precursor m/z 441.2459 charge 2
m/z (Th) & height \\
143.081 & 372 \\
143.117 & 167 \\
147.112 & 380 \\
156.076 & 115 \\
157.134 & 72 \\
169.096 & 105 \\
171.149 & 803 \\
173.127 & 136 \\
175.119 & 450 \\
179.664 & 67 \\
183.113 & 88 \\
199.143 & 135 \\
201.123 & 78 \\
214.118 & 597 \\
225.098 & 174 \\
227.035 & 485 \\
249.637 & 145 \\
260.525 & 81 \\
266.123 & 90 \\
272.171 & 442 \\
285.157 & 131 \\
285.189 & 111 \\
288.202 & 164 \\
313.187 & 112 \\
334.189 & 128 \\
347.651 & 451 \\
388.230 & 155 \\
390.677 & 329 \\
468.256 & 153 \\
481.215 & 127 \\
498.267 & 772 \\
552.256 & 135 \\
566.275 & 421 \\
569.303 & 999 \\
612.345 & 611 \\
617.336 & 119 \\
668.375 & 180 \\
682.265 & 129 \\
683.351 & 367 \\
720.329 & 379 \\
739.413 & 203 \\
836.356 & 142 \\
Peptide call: AAAVAPPER (confident, 99%)
Modified residues: none; Precursor mass error: +0.7 ppm; Matched intensity: 35%; Backbone bonds with an ion: 5 of 8; Source protein: Neurabin-2 (PPP1R9B, Q96SB3); Protein positions: 356-364; Order not shown by the fragments: P6-E8
Fragment assignments: b2 at 143.081; y1 at 175.119; b3 at 214.118; y4²⁺ at 249.637; y5²⁺ at 285.157; b4 at 313.187; y4 at 498.267; y5 at 569.303; y6 at 668.375; y7 at 739.413

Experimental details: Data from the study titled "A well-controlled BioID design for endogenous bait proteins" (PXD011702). The sample was taken from Homo sapiens. The study develops a BioID proximity-labelling design for endogenous p53 in which a T2A-BirA* module is knocked into the TP53 locus and a base editor converts T2A cleavage into a p53-BirA* fusion, giving isogenic control and bait populations. Endogenous-design samples are compared with forced overexpression of p53-BirA* and parental controls by label-free quantification after doxorubicin treatment, in biological triplicate. Sample conditions: strain: HCT116; material: cells; treatment: doxorubicin and biotin; dose: doxorubicin 1 µM; biotin 50 µM; time: 24 h; medium: McCoy's 5A with dialyzed FBS; extract: streptavidin enrichment of biotinylated proteins. Protein digestion was performed with trypsin. The instrument was Q Exactive. Processing: isotope clusters collapsed and converted to charge 1; other peaks left as measured.